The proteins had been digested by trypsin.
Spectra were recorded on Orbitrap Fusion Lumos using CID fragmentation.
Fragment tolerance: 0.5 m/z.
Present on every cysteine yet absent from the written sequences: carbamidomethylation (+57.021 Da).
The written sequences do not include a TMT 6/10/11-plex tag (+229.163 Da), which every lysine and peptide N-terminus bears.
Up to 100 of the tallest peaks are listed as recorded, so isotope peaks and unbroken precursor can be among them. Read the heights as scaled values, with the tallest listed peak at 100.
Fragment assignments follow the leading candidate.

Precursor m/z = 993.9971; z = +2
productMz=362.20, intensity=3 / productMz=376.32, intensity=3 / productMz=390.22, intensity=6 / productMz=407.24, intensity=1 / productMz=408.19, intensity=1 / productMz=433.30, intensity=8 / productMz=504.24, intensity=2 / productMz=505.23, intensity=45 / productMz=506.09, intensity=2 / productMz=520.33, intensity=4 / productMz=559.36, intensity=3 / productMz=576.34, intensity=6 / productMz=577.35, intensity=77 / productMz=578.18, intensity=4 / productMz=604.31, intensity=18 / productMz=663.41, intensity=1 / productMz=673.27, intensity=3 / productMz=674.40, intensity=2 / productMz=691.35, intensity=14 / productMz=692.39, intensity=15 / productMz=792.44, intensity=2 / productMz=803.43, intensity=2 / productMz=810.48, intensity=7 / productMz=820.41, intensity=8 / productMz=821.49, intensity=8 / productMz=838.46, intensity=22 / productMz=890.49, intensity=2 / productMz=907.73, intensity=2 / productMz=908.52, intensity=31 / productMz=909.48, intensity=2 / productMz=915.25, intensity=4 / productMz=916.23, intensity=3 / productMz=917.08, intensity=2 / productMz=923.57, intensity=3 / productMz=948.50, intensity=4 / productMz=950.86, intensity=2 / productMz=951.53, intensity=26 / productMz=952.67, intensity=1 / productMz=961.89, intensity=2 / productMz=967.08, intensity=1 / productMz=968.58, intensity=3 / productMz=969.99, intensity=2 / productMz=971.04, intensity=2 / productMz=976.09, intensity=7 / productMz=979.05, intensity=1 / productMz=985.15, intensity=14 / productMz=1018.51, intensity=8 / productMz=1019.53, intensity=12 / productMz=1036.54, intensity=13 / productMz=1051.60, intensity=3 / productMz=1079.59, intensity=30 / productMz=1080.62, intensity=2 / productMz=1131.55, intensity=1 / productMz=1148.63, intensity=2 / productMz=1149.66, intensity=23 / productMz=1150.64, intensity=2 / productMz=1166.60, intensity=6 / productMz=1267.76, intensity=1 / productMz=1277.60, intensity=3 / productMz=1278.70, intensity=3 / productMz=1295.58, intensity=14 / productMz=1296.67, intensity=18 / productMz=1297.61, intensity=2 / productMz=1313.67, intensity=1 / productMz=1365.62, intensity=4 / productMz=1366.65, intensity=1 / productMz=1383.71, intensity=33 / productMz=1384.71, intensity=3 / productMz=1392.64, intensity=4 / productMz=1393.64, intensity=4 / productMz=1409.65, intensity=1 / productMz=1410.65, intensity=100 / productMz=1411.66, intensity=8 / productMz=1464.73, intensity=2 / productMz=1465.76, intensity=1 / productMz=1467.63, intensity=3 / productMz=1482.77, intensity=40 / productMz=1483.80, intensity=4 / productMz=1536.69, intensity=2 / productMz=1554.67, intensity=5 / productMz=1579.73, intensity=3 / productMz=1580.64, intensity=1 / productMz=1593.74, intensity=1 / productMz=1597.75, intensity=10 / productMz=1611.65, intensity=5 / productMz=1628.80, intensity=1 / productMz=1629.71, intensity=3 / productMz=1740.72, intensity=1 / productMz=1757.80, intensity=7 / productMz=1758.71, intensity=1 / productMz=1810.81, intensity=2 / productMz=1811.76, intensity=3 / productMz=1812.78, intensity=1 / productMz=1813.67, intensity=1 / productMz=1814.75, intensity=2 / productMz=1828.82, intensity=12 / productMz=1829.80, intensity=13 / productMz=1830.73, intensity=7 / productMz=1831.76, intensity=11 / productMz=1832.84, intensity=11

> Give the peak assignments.
* 362.20 = a1
* 376.32 = y1
* 390.22 = b1
* 433.30 = y2
* 505.23 = b2
* 506.09 = b2 13C
* 520.33 = y3
* 559.36 = y4-H2O
* 576.34 = a3
* 577.35 = y4
* 578.18 = y4 13C
* 604.31 = b3
* 673.27 = b4-H2O
* 691.35 = b4
* 692.39 = y5
* 803.43 = y6-H2O
* 810.48 = a5
* 820.41 = b5-H2O
* 838.46 = b5
* 890.49 = y7-H2O
* 908.52 = y7
* 909.48 = y7 13C
* 923.57 = a6
* 951.53 = b6
* 952.67 = b6 13C
* 985.15 = precursor-H2O(2+)
* 1018.51 = y8-H2O
* 1019.53 = y8-NH3
* 1036.54 = y8
* 1051.60 = a7
* 1079.59 = b7
* 1080.62 = b7 13C
* 1148.63 = b8-H2O
* 1149.66 = y9
* 1150.64 = y9 13C
* 1166.60 = b8
* 1277.60 = b9-H2O
* 1295.58 = b9
* 1296.67 = y10
* 1297.61 = y10 13C
* 1365.62 = y11-H2O
* 1383.71 = y11
* 1384.71 = y11 13C
* 1392.64 = b10-H2O
* 1410.65 = b10
* 1411.66 = b10 13C
* 1467.63 = b11
* 1482.77 = y12
* 1483.80 = y12 13C
* 1536.69 = b12-H2O
* 1554.67 = b12
* 1579.73 = y13-H2O
* 1580.64 = y13-H2O 13C
* 1593.74 = b13-H2O
* 1597.75 = y13
* 1611.65 = b13

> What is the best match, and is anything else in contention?
CDVSFLQSEDGSGK
Assignment confidence: 99%

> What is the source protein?
Hexokinase-2 (HK2, P52789), residues 886 to 899.

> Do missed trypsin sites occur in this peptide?
There are none.

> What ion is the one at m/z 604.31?
m/z 604.31, ion b3, the first 3 residues (CDV), charge 1+.